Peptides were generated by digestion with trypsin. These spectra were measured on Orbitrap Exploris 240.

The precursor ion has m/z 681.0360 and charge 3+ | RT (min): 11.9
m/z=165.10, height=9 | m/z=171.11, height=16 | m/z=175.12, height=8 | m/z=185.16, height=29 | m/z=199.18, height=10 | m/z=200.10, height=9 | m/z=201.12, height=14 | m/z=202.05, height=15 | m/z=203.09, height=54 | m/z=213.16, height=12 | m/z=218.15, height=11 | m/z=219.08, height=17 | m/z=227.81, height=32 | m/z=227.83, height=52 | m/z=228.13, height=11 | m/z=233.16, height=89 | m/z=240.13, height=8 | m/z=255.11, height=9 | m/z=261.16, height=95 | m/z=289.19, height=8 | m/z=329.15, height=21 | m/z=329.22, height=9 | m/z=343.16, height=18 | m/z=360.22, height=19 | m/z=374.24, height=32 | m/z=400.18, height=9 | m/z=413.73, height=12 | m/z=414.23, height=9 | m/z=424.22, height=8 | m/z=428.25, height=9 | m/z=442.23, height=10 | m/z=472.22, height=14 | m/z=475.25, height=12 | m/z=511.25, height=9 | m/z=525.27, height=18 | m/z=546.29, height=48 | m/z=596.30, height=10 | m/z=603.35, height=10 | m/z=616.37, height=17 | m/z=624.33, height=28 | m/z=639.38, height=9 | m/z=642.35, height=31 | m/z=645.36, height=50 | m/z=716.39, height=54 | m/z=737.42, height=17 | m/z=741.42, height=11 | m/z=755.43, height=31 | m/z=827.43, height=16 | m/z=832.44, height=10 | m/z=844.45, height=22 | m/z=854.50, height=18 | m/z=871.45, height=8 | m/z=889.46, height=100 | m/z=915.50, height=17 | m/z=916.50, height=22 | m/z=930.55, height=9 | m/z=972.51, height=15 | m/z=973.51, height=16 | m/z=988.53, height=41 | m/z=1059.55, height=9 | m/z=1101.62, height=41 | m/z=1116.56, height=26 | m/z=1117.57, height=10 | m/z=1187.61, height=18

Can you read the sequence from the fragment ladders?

The neutral mass is 2040.086 Da for the 3+ precursor at m/z 681.0360.

y series, reading in from the C-terminus, initial value water plus a proton (19.018):
y2 218.15: +199.13 = tentatively A + K, order unknown
y3 289.19: +71.04 = A
y4 360.22: +71.03 = A
y5 475.25: +115.03 = D
y6 546.29: +71.04 = A
y7 645.36: +99.07 = V
y8 716.39: +71.03 = A
y9 844.45: +128.06 = Q
y10 915.50: +71.05 = A
y11 972.51: +57.01 = G
y12 1059.55: +87.04 = S
y13 1116.56: +57.01 = G
y14 1187.61: +71.05 = A
Remainder from the last y ion to MH+: 853.48 = a gap (residues unknown)

b ions in order from the N-terminus, measured from a proton (1.007):
b2 171.11: +170.10 = tentatively A + V, or G + L/I, order unknown
b3 228.13: +57.02 = G
b4 343.16: +115.03 = D
b5 442.23: +99.07 = V
b7 642.35: +200.12 = tentatively L/I + S, or T + V, order unknown
b8 755.43: +113.08 = L/I
b9 854.50: +99.07 = V

What the steps support is {170.10}GDV{200.12}LVAGSGAQAVADAA{199.13}; they leave the rest open. L is written for L/I.

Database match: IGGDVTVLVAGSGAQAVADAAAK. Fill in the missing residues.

The gap of 170.10 is IG, calculated 170.106.
The gap of 200.12 is TV, calculated 200.116.
The gap of 199.13 is AK, calculated 199.132.
The whole peptide comes to 2040.085 Da, against 2040.086 measured.

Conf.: 0.99
Interpreted peaks: 171.11 is b2 | 201.12 is y2-NH3 | 218.15 is y2 | 228.13 is b3 | 289.19 is y3 | 329.15 is internal GGDV | 343.16 is b4 | 360.22 is y4 | 413.73 is y9-H2O++ | 414.23 is a5 | 424.22 is b5-H2O | 442.23 is b5 | 475.25 is y5 | 525.27 is b6-H2O | 546.29 is y6 | 624.33 is b7-H2O | 642.35 is b7 | 645.36 is y7 | 716.39 is y8 | 737.42 is b8-H2O | 755.43 is b8 | 827.43 is y9-NH3 | 844.45 is y9 | 854.50 is b9 | 915.50 is y10 | 972.51 is y11 | 973.51 is y11 isotope | 1059.55 is y12 | 1116.56 is y13 | 1187.61 is y14